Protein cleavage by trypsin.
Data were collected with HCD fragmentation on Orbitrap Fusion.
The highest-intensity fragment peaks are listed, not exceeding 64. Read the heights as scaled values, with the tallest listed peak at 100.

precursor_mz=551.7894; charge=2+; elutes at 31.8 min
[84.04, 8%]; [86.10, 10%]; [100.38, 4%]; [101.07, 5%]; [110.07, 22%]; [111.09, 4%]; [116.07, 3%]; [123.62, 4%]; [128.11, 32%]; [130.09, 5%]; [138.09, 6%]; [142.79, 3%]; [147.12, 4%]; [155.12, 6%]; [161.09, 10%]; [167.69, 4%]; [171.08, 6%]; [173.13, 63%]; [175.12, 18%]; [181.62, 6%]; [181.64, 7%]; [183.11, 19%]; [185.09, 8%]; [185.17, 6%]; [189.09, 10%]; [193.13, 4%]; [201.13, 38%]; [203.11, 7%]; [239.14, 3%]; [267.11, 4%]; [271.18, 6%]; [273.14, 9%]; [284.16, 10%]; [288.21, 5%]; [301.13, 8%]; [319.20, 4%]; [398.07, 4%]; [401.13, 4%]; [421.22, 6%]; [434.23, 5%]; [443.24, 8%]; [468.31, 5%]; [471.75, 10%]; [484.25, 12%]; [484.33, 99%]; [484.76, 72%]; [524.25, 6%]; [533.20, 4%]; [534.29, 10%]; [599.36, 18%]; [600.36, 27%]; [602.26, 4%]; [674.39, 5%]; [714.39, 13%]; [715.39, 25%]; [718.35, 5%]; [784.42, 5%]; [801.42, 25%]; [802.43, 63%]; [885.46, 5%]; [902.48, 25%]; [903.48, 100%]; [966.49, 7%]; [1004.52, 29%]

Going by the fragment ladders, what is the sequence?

Precursor m/z 551.7894 at 2+ works out to 1101.564 Da neutral mass.

Take water plus a proton (19.018) as the start and read the y series from the C-terminus:
y1 175.12: +156.10 = R
y2 288.21: +113.09 = L/I
y4 484.33: +196.12 = a gap that may be P + V (this step gives no order)
y5 599.36: +115.03 = D
y6 714.39: +115.03 = D
y7 801.42: +87.03 = S
y8 902.48: +101.06 = T
From the final y ion to the whole peptide (MH+): 200.09 = a gap that may be A + E (this step gives no order)

Combined: [gap 200.09]TSDD[gap 196.12]LR. These steps give only the mass of each gap. Read L as L or I.

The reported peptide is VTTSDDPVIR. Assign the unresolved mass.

200.09 Da is VT, whose residues add up to 200.116.
196.12 Da is PV, whose residues add up to 196.121.
The whole peptide comes to 1101.567 Da, against 1101.564 measured.

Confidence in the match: very high
Assigned peaks:
86.10 → imm L/I
173.13 → a2
175.12 → y1
183.11 → b2-18
201.13 → b2
271.18 → y2-17
284.16 → b3-18
288.21 → y2
484.33 → y4
599.36 → y5
714.39 → y6
801.42 → y7
902.48 → y8